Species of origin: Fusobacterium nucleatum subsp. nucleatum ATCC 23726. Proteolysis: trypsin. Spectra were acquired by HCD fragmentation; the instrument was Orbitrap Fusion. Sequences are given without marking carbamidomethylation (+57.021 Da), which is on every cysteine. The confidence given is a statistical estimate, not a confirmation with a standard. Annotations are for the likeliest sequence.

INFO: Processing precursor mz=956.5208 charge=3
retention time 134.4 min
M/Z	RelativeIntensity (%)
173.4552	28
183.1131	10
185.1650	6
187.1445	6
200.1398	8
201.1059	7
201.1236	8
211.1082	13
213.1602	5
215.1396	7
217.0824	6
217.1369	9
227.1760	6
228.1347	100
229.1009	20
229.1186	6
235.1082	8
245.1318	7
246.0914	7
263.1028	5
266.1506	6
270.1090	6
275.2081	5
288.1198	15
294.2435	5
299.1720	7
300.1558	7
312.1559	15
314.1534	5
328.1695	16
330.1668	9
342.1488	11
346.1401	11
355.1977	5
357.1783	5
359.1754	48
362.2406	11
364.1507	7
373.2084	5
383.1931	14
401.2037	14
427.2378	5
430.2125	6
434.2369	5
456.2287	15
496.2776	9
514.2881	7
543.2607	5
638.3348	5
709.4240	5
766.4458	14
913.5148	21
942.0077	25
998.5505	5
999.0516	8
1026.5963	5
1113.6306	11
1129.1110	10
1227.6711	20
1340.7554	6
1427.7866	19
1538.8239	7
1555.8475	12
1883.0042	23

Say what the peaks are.
228.13 → b2
359.18 → b3
942.01 → y17^2
1883.00 → y17
913.51 → y8
1227.67 → y11
229.10 → PM internal
1427.79 → y13
328.17 → PMV internal
312.16 → DTI-H2O internal
456.23 → PMVQ internal
288.12 → ADT internal
401.20 → LADT internal
766.45 → y7
211.11 → b2-NH3
1555.85 → y14
1113.63 → y10
362.24 → y3
342.15 → b3-NH3
183.11 → SI-H2O internal
330.17 → DTI internal
217.14 → ML-CO internal
201.12 → SI internal
235.11 → SF internal
999.05 → y18^2 isotope
200.14 → a2
201.11 → PM-CO internal
215.14 → TI internal
246.09 → NM internal
245.13 → ML internal
300.16 → LAD internal
1538.82 → y14-NH3
1340.76 → y12
187.14 → TI-CO internal
217.08 → DT internal
270.11 → ADT-H2O internal
430.21 → NMLA internal
227.18 → IL internal
709.42 → y6
998.55 → y18^2
543.26 → PMVQS internal
1026.60 → y9
275.21 → y2

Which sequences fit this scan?
LNMLADTILPMVQSINSIFGSFISKK (0.99)

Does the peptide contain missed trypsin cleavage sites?
Cleavage was missed after K25, for a total of 1.

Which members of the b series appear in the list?
b2 and b3.